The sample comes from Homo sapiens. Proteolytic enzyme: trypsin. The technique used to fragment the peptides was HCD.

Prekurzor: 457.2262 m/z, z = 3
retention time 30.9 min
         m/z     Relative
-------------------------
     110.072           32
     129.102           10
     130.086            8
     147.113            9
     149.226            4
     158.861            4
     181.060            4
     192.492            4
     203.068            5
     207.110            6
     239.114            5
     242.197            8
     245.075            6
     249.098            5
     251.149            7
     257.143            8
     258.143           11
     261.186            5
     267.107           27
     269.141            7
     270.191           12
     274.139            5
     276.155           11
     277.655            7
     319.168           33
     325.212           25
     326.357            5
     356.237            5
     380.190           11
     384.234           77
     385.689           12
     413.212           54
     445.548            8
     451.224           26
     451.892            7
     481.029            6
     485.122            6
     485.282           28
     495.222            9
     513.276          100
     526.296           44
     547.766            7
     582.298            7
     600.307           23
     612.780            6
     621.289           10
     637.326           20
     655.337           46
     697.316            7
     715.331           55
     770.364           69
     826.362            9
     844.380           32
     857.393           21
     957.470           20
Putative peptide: RLNESN[Deamidated]ELHEK
ID confidence: 0.99
Mods: deamidation on N6; Molecular formula: C56H92N18O22; Calculated monoisotopic mass: 1368.6634 Da; Precursor error: -4.8 ppm; Explained intensity: 88%; Backbone bonds with an ion: 9 of 10
Matched peaks:
513.276: b4
384.234: b3
770.364: y6
715.331: b6
413.212: y3
655.337: y5
526.296: y4
319.168: y5-H2O^2+
844.380: b7
110.072: H immonium
485.282: a4
267.107: internal HE
451.224: parent-H2O^3+
600.307: b5
857.393: y7
637.326: y5-H2O
957.470: b8
385.689: y6^2+
270.191: b2
276.155: y2
380.190: internal ELH
258.143: y2-H2O
129.102: y1-H2O
826.362: b7-H2O
147.113: y1
130.086: y1-NH3
242.197: a2
257.143: b4^2+
251.149: internal LH
582.298: b5-H2O
697.316: b6-H2O
547.766: b9^2+
207.110: y3^2+
245.075: internal N[Deamidated]E
203.068: internal SN[Deamidated]
356.237: a3
249.098: internal HE-H2O
239.114: internal HE-CO